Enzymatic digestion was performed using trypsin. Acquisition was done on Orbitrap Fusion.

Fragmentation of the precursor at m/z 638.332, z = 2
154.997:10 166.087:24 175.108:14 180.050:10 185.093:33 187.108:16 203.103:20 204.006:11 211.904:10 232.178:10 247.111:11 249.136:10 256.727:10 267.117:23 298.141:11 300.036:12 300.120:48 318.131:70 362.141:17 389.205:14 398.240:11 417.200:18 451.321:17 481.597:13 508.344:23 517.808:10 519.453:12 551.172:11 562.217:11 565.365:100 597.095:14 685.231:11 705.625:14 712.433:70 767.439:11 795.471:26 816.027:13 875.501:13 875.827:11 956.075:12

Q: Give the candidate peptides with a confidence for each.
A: TTDVM[+15.9949]FGGK[+304.2071], 0.99

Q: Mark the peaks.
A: y1 451.321, y2 508.344, y3 565.365, y4 712.433, b2 203.103, b3 318.131, b4 417.200, y5-CH4SO 795.471, b2-H2O 185.093, b3-H2O 300.120, a2 175.108, a4 389.205, int VM[+15.9949] 247.111, int DVM[+15.9949] 362.141